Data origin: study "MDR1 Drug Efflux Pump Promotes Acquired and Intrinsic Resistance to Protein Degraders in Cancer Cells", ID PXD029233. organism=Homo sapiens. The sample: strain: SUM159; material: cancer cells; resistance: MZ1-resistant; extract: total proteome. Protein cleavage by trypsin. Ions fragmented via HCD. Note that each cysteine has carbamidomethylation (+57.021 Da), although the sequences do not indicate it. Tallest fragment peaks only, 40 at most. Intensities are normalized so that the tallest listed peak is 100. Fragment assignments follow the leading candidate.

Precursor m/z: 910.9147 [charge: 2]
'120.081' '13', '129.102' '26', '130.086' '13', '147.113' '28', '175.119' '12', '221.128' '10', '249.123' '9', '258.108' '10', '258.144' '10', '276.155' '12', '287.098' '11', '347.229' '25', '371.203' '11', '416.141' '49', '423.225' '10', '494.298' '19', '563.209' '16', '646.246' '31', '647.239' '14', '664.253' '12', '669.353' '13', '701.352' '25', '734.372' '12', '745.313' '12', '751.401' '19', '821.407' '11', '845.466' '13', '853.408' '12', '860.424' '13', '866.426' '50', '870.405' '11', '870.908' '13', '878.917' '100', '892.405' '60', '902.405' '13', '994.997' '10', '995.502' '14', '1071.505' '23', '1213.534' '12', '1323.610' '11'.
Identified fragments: imm. F (120.081); y1-H2O (129.102); y1-NH3 (130.086); y1 (147.113); y2-H2O (258.144); y2 (276.155); b3 (371.203); y3 (423.225); y13-CH4SO++ (821.407); y13++ (853.408); b7 (860.424); precursor-CH4SO++ (878.917); precursor-NH3++ (902.405)
Peptide candidates:
- DRVPTYQYNM[Oxidation]NFEK - probable
Formula: C80H117N21O26S | Calculated monoisotopic mass: 1819.8199 Da | From protein: Caspase-7 (CASP7, P55210) | Residues: 53-66